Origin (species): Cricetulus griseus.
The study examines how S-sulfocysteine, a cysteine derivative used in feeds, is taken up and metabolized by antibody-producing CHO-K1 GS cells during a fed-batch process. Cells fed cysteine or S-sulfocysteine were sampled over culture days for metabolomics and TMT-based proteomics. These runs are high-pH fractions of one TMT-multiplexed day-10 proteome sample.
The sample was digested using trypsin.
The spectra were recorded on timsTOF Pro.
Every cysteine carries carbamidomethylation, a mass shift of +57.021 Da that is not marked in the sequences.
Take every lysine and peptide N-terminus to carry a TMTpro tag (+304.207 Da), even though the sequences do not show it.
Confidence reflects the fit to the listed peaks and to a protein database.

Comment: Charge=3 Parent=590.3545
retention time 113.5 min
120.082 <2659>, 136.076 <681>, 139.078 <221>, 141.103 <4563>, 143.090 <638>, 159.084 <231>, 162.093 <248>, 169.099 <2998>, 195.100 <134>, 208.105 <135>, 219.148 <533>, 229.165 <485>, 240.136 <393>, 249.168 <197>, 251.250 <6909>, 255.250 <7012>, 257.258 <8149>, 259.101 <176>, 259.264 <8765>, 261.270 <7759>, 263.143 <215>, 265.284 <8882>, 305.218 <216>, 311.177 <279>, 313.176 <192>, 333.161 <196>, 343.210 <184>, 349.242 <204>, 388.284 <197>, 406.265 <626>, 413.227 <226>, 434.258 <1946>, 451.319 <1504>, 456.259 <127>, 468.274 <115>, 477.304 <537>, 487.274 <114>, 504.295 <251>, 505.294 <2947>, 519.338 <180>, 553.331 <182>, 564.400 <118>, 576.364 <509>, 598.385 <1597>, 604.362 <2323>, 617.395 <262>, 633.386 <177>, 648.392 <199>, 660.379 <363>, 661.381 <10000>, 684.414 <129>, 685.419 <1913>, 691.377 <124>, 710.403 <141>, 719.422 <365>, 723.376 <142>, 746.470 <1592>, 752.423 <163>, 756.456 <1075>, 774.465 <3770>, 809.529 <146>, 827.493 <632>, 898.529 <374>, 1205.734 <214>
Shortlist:
#1 EAVGIPAAASFK (99%)
Modified residues: only the fixed ones
Chemical formula: C69[13C]14H135N15[15N]4O22
Cleavages seen: 11 of 11
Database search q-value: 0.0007
Source protein: Bifunctional purine biosynthesis protein ATIC (Atic, G3I1V4)
Observed mass: 1768.042 Da
Fragment ions: y1 = 451.319, y2 = 598.385, y3 = 685.419, y3++ = 343.210, y4 = 756.456, y5 = 827.493, y6 = 898.529, b1 = 434.258, b2 = 505.294, b3 = 604.362, b4 = 661.381, b5 = 774.465, a1 = 406.265, a2 = 477.304, a3 = 576.364, a4 = 633.386, a5 = 746.470, PAA internal = 240.136, imm F = 120.082